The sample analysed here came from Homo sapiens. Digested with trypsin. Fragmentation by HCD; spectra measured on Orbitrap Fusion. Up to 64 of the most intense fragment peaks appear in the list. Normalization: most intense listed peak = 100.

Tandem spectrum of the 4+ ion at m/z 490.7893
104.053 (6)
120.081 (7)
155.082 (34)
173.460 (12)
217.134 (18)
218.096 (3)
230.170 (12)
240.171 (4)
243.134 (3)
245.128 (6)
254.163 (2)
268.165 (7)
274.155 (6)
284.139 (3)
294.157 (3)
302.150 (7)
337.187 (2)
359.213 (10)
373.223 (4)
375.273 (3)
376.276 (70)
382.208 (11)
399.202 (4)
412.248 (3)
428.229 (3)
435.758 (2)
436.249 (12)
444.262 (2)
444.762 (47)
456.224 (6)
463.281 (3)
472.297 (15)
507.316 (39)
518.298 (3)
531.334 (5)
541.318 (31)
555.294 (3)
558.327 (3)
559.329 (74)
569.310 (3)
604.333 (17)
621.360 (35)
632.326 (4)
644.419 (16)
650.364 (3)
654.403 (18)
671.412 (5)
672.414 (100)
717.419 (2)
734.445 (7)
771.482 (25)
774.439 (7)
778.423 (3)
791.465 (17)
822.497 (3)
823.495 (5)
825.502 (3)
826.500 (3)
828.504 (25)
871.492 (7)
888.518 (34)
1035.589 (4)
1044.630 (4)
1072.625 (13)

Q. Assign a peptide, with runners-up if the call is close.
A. (+229.16)-ELSLVGPFPGLNMK(+229.16), 0.99

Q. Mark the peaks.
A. {"imm M": 104.053, "imm F": 120.081, "int(GP)": 155.082, "int(PF-CO)": 217.134, "whole tag": 230.170, "int(PF)": 245.128, "y2++": 254.163, "int(PGL)": 268.165, "int(GPF)": 302.150, "b1": 359.213, "y1": 376.276, "int(PGLN)": 382.208, "int(GPFP)": 399.202, "y6-NH3++": 436.249, "y6++": 444.762, "b2": 472.297, "y2": 507.316, "y7++": 518.298, "a3": 531.334, "b3-H2O": 541.318, "b3": 559.329, "y3-NH3": 604.333, "y3": 621.360, "a4": 644.419, "b4-H2O": 654.403, "b4": 672.414, "y4-NH3": 717.419, "y4": 734.445, "b5": 771.482, "y5-NH3": 774.439, "y5": 791.465, "b6": 828.504, "y6-NH3": 871.492, "y6": 888.518, "y7": 1035.589, "a8": 1044.630, "b8": 1072.625}

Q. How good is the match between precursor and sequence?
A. The theoretical value, m/z 490.7890, yields a relative error of +0.6 ppm.

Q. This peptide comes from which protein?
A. Probable serine carboxypeptidase CPVL (CPVL, Q9H3G5), residues 59 to 72.

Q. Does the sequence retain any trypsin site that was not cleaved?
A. No, none.